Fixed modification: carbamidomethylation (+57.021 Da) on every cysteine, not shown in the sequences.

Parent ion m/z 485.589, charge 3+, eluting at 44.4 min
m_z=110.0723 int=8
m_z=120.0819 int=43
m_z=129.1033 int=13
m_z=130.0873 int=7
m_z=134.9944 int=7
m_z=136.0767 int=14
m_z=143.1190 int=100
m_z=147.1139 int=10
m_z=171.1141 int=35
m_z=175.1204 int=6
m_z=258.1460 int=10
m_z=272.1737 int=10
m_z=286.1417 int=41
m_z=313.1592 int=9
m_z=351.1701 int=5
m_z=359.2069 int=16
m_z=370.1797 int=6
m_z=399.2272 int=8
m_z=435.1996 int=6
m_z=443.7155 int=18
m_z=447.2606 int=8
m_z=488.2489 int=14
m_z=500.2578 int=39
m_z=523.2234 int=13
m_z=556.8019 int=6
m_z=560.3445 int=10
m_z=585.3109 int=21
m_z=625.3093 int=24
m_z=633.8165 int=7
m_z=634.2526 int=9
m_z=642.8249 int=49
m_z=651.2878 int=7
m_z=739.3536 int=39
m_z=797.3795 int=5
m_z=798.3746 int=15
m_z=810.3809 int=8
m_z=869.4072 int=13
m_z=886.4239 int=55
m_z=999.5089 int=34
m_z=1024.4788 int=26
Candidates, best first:
1) AVN(deam)GILFNHESPR, probability 0.99
Elemental formula: C64H99N19O20
Share of listed intensity explained: 78%
Taxon: Homo sapiens
Peak annotations: {"110.0723": "imm(H)", "120.0819": "imm(F)", "143.1190": "a2", "171.1141": "b2", "175.1204": "y1", "258.1460": "a3", "272.1737": "y2", "286.1417": "b3", "313.1592": "y5^2", "359.2069": "y3", "370.1797": "y6^2", "399.2272": "internal N(deam)GIL", "435.1996": "y7-NH3^2", "443.7155": "y7^2", "488.2489": "y4", "500.2578": "y8^2", "556.8019": "y9^2", "585.3109": "y10^2", "625.3093": "y5", "633.8165": "y11-H2O^2", "642.8249": "y11^2", "739.3536": "y6", "886.4239": "y7", "999.5089": "y8"}

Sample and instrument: The specimen is from Homo sapiens. How were the ions fragmented? By HCD.